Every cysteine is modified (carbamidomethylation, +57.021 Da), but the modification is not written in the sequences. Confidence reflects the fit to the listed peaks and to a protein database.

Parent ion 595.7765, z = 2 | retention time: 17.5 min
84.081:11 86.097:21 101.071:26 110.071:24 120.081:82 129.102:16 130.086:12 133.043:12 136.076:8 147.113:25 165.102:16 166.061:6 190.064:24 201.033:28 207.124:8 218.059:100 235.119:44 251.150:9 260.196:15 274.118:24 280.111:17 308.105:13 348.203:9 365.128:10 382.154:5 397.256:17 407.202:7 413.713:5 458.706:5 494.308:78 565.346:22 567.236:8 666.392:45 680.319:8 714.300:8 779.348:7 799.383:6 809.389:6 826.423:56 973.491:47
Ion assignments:
b2: 218.059
immonium F: 120.081
y4: 494.308
y7: 826.423
y8: 973.491
y6: 666.392
internal-PH: 235.119
y1: 147.113
immonium H: 110.071
a2: 190.064
y5: 565.346
immonium L/I: 86.097
y3: 397.256
internal-CF-CO: 280.111
y1-H2O: 129.102
y2: 260.196
internal-CF: 308.105
immonium C(cam): 133.043
y1-NH3: 130.086
immonium K-NH3: 84.081
b3: 365.128
internal-PHI: 348.203
internal-HI: 251.150
internal-PH-CO: 207.124
internal-TAPH: 407.202
y7^2: 413.713
Suggested sequence: GCFCTAPHIK, 99%
Modified residues: only the fixed ones
Chemical formula: C51H79N15O14S2
Precursor mass error: +1.0 ppm
Explained intensity: 82%
Bond coverage: 8 of 9
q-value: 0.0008
From protein: MIP family channel protein (HMP0721_1170, E6MGN7)
Residues: 119-128
Taxon: Pseudoramibacter alactolyticus
Measured neutral mass: 1189.538 Da

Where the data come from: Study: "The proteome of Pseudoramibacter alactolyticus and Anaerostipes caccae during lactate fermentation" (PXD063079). Species in the dataset: Anaerostipes caccae and Pseudoramibacter alactolyticus. Sample conditions: material: cells; time: mid-exponential phase. The protease here was trypsin. The peptide ions were fragmented by HCD; the mass spectrometer was Q Exactive.